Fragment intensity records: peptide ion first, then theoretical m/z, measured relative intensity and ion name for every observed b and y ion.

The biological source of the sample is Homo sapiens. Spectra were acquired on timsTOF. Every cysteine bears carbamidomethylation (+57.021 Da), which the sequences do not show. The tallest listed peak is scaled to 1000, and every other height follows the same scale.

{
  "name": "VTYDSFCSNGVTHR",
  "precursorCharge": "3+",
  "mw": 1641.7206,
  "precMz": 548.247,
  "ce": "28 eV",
  "ions": [[285.161, 236, "y5++"], [312.178, 163, "y2+"], [364.187, 146, "b3+"], [385.699, 207, "y7++"], [413.226, 181, "y3+"], [465.714, 433, "y8++"], [479.214, 73, "b4+"], [512.294, 442, "y4+"], [539.248, 351, "y9++"], [566.246, 70, "b5+"], [569.315, 470, "y5+"], [582.764, 678, "y10++"], [640.278, 1000, "y11++"], [683.358, 234, "y6+"], [713.314, 221, "b6+"], [721.810, 234, "y12++"], [770.390, 958, "y7+"], [772.333, 540, "y13++"], [930.421, 439, "y8+"], [1077.489, 140, "y9+"], [1131.441, 159, "b10+"], [1164.521, 81, "y10+"], [1279.548, 148, "y11+"]]
}

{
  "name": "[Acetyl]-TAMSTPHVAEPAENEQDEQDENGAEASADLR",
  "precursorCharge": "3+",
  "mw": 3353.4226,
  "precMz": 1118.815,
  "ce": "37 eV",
  "ions": [[346.143, 288, "b3+"], [403.230, 312, "y3+"], [433.175, 177, "b4+"], [561.299, 265, "y5+"], [624.279, 614, "y12++"], [632.336, 1000, "y6+"], [688.308, 400, "y13++"], [761.379, 488, "y7+"], [832.416, 246, "y8+"], [874.372, 414, "y16++"], [1003.480, 242, "y10+"], [1054.447, 409, "b19++"], [1067.483, 330, "b10+"], [1111.961, 326, "b20++"], [1132.523, 484, "y11+"], [1144.481, 205, "y21++"], [1297.533, 377, "b24++"], [1362.054, 256, "b25++"], [1362.584, 223, "y25++"], [1397.573, 395, "b26++"], [1461.635, 209, "y27++"], [1505.151, 381, "y28++"], [1534.121, 237, "b29++"], [1619.678, 326, "y15+"]]
}

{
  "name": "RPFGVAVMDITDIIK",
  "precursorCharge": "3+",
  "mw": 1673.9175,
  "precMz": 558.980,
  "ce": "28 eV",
  "ions": [[260.197, 156, "y2+"], [314.682, 303, "b6++"], [364.216, 62, "b7++"], [373.281, 64, "y3+"], [458.251, 69, "b4+"], [474.757, 170, "y8++"], [487.250, 123, "b9++"], [488.308, 75, "y4+"], [557.319, 407, "b5+"], [589.356, 241, "y5+"], [628.357, 1000, "b6+"], [651.829, 106, "b12++"], [702.440, 159, "y6+"], [708.371, 69, "b13++"], [711.389, 58, "y13++"], [727.425, 634, "b7+"], [817.467, 439, "y7+"], [858.465, 113, "b8+"], [948.507, 202, "y8+"], [973.492, 42, "b9+"], [1047.575, 67, "y9+"], [1118.613, 65, "y10+"]]
}

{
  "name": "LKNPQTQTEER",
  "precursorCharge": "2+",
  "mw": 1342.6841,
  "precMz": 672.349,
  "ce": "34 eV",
  "ions": [[242.186, 515, "b2+"], [356.229, 896, "b3+"], [433.204, 710, "y3+"], [534.252, 307, "y4+"], [662.310, 351, "y5+"], [763.358, 264, "y6+"], [810.447, 589, "b7+"], [891.417, 247, "y7+"], [988.469, 1000, "y8+"], [1040.537, 281, "b9+"], [1102.512, 130, "y9+"], [1169.580, 268, "b10+"], [1230.607, 229, "y10+"]]
}

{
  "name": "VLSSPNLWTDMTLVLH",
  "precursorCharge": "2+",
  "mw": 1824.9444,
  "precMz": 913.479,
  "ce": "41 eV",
  "ions": [[213.160, 266, "b2+"], [269.161, 390, "y2+"], [300.192, 644, "b3+"], [368.229, 446, "y3+"], [387.224, 390, "b4+"], [481.313, 390, "y4+"], [582.361, 537, "y5+"], [598.320, 333, "b6+"], [711.404, 627, "b7+"], [713.401, 486, "y6+"], [828.428, 791, "y7+"], [897.483, 294, "b8+"], [929.476, 362, "y8+"], [1115.555, 1000, "y9+"], [1228.639, 367, "y10+"], [1342.682, 701, "y11+"], [1345.646, 192, "b12+"], [1439.735, 418, "y12+"], [1458.730, 322, "b13+"], [1526.767, 316, "y13+"], [1613.799, 260, "y14+"], [1670.882, 458, "b15+"]]
}

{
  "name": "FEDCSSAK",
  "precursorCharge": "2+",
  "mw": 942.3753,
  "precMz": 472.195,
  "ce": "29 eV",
  "ions": [[277.118, 513, "b2+"], [305.182, 432, "y3+"], [392.145, 618, "b3+"], [392.214, 136, "y4+"], [552.245, 387, "y5+"], [667.272, 688, "y6+"], [796.314, 1000, "y7+"], [797.277, 251, "b7+"]]
}

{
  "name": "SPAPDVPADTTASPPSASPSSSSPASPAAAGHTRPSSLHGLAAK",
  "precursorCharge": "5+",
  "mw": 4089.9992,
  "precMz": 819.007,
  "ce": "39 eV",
  "ions": [[567.277, 1000, "b6+"], [735.367, 915, "b8+"], [850.394, 489, "b9+"], [871.476, 518, "y18++"], [914.992, 461, "y19++"], [999.037, 312, "y21++"], [1210.559, 815, "b13+"], [1221.628, 411, "y26++"]]
}